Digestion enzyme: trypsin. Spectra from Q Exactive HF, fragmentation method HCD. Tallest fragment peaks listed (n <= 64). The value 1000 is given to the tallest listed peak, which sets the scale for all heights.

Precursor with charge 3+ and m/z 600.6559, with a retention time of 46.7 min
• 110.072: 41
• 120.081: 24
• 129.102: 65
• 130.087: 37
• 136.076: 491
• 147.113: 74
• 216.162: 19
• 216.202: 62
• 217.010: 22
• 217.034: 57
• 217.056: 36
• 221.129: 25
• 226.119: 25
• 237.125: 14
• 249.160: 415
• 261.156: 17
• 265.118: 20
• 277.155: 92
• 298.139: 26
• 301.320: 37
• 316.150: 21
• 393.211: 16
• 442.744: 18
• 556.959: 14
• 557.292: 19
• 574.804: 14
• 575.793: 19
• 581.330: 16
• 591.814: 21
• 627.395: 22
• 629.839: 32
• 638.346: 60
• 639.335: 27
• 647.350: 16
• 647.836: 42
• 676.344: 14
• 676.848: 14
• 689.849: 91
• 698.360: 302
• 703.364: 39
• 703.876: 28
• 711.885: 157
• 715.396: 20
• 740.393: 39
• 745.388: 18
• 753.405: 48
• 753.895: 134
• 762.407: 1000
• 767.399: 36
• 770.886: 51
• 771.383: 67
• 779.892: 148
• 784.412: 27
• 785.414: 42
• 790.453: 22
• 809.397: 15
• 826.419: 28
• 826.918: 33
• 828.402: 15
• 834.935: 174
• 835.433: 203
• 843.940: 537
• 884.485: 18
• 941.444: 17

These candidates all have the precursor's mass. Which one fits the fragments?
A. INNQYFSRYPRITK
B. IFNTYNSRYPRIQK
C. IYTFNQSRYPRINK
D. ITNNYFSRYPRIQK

C, IYTFNQSRYPRINK. Ion matches (b and y): 2 for A, 4 for B, 10 for C and 2 for D.

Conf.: near certain, 99%
Peak identities:
| m/z | ion |
|---|---|
| 120.08 | immonium F |
| 129.10 | y1-H2O |
| 130.09 | y1-NH3 |
| 136.08 | immonium Y |
| 147.11 | y1 |
| 237.13 | int YT-CO |
| 249.16 | a2 |
| 261.16 | y2 |
| 265.12 | int YT |
| 277.16 | b2 |
| 581.33 | y9 2+ |
| 627.40 | y5 |
| 629.84 | y10-NH3 2+ |
| 638.35 | y10 2+ |
| 703.36 | y11-NH3 2+ |
| 711.89 | y11 2+ |
| 753.41 | y12-H2O 2+ |
| 753.90 | y12-NH3 2+ |
| 762.41 | y12 2+ |
| 790.45 | y6 |
| 834.94 | y13-H2O 2+ |
| 835.43 | y13-NH3 2+ |
| 843.94 | y13 2+ |